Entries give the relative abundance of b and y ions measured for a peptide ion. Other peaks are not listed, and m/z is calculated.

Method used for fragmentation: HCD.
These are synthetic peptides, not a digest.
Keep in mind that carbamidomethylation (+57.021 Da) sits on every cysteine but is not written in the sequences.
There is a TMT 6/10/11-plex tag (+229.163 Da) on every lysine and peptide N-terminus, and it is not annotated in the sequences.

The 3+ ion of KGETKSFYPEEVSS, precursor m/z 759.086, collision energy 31
106.050 7 y1
193.082 45 y2
292.150 3 y3
387.250 7 b3^2
587.428 3 b1
616.403 10 b5^2
647.288 17 y6
659.919 10 b6^2
733.453 48 b7^2
814.984 100 b8^2
928.032 31 b10^2
992.553 90 b11^2
1042.088 28 b12^2

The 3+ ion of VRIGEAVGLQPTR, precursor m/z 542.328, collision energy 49
175.119 100 y1
243.174 19 b2^2
276.167 9 y2
328.226 5 b4^2
329.239 26 b1
373.219 52 y3
392.748 47 b5^2
428.266 31 b6^2
477.800 17 b7^2
485.340 6 b2
501.278 11 y4
506.311 61 b8^2
562.853 7 b9^2
614.362 7 y5
671.383 40 y6
725.933 2 b12^2
770.452 12 y7
784.488 17 b5
841.489 10 y8
855.525 12 b6
954.593 3 b7
1011.615 14 b8
1027.553 5 y10
1140.637 3 y11

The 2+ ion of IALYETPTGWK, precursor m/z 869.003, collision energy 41
343.254 71 b1
376.276 47 y1
414.291 100 b2
527.375 67 b3
562.355 16 y2
619.377 24 y3
690.439 27 b4
720.424 10 y4
817.477 57 y5
819.481 33 b5
918.525 12 y6
920.529 10 b6
1047.567 7 y7
1118.630 2 b8
1210.631 5 y8

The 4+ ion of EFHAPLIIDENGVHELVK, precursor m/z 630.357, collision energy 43
322.174 82 b3^2
357.692 41 b4^2
359.213 50 b1
376.276 55 y1
406.219 16 b5^2
427.768 24 y5^2
462.761 23 b6^2
475.344 42 y2
477.303 2 y6^2
505.813 5 y7^2
506.281 100 b2
519.303 5 b7^2
562.835 3 y8^2
588.428 49 y3
627.356 4 y9^2
633.358 4 b9^2
643.340 62 b3
644.334 19 b15^3
684.870 7 y10^2
714.377 42 b4
717.471 42 y4
741.412 6 y11^2
797.954 4 y12^2
854.530 32 y5
924.514 3 b6
953.598 2 y6
1010.620 4 y7
1124.662 2 y8
1368.732 2 y10

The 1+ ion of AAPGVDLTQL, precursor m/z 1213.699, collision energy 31
260.160 3 y2
301.207 42 b1
361.208 3 y3
372.244 100 b2
469.297 4 b3
474.292 1 y4
526.319 14 b4
625.387 16 b5
740.414 47 b6
842.462 16 y8
853.498 11 b7
913.499 4 y9
954.546 9 b8
1082.604 2 b9

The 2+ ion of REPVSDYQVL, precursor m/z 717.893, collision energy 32
132.102 2 y1
231.170 7 y2
386.271 3 b1
399.737 1 b5^2
457.251 52 b6^2
515.314 4 b2
538.782 11 b7^2
602.812 100 b8^2
652.346 33 b9^2
711.435 2 b4
913.494 8 b6
1076.557 5 b7
1204.616 8 b8

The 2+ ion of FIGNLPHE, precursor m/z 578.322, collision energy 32
285.119 26 y2
377.239 8 b1
382.172 68 y3
490.323 8 b2
495.256 3 y4
504.795 26 b7^2
547.344 7 b3
661.387 83 b4
666.321 2 y6
774.471 100 b5
779.405 2 y7
871.524 2 b6

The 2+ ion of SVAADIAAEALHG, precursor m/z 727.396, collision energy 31
213.098 100 y2
317.202 5 b1
326.182 15 y3
397.219 11 y4
416.271 6 b2
487.308 6 b3
526.262 4 y5
558.345 6 b4
597.299 3 y6
668.336 3 y7
673.372 30 b5
689.880 22 b12^2
781.420 6 y8
786.456 20 b6
857.493 24 b7
928.530 14 b8
967.484 1 y10
1038.521 1 y11
1057.573 21 b9
1128.610 38 b10
1241.694 33 b11

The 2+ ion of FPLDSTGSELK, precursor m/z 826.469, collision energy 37
376.276 44 y1
377.239 100 b1
474.291 8 b2
489.360 32 y2
587.375 8 b3
618.402 12 y3
638.353 5 y10^2
702.402 49 b4
705.434 10 y4
762.456 26 y5
789.434 7 b5
863.504 15 y6
890.482 4 b6
947.504 3 b7
950.536 51 y7
1034.536 5 b8
1065.562 20 y8
1163.578 11 b9
1178.647 8 y9
1275.699 66 y10

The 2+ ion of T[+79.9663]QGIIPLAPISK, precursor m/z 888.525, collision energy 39
376.276 30 y1
411.184 14 b1
463.308 40 y2
539.243 3 b2
576.392 4 y3
596.264 9 b3
673.445 100 y4
709.348 20 b4
744.482 32 y5
822.432 16 b5
857.566 5 y6
954.619 80 y7
1032.569 2 b7
1067.703 12 y8
1180.787 1 y9
1237.808 4 y10
1365.867 2 y11

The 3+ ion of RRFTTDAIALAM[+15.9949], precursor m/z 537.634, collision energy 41
166.053 42 y1
237.090 16 y2
446.272 3 b5^2
503.785 100 b6^2
539.304 45 b7^2
595.846 40 b8^2
631.364 34 b9^2
687.906 6 b10^2
1006.563 1 b6
1077.600 3 b7
1190.684 1 b8
1261.721 1 b9